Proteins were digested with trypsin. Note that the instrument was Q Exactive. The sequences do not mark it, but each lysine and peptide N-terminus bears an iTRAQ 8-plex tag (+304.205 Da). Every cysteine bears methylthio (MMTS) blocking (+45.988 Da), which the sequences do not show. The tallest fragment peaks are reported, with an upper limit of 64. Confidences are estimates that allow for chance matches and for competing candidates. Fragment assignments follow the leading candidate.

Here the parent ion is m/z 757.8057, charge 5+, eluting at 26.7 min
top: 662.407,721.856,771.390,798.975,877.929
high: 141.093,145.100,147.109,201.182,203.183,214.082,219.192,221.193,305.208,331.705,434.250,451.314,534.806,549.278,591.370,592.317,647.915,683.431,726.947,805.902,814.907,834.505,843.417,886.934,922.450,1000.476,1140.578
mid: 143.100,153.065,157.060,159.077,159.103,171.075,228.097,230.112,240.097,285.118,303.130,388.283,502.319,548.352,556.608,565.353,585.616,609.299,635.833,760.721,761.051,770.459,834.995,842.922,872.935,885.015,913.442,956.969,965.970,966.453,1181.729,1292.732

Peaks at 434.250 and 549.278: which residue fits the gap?
gap=115.028; residue=asparagine (N) with deamidation; residue mass=115.027

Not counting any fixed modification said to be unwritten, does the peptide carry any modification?
Yes. Present: deamidation on N2.

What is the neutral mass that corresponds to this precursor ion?
(m/z − 1.00728) × 5 = 3783.992 Da.

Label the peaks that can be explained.
451.314 [y1]; 565.353 [y2]; 662.407 [y3]; 331.705 [y3^2+]; 1181.729 [y5]; 591.370 [y5^2+]; 647.915 [y6^2+]; 683.431 [y7^2+]; 726.947 [y8^2+]; 770.459 [y9^2+]; 798.975 [y10^2+]; 885.015 [y12^2+]; 434.250 [b1]; 549.278 [b2]; 534.806 [b4^2+]; 842.922 [b11^2+]; 805.902 [b10-17^2+]; 877.929 [b12-17^2+]; 913.442 [b13-17^2+]; 956.969 [b14-17^2+]; 1000.476 [b15-17^2+]; 159.077 [int(SA)]; 230.112 [int(TAG)]; 305.208 [whole tag]

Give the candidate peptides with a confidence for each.
EN[Deamidated]SKNSGDVSGSASSTAGSSAISKPNK (confidence 98%)

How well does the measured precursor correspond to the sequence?
theoretical_mz=757.8105; error=-6.3 ppm.

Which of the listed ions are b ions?
b1, b2, b4 and b11.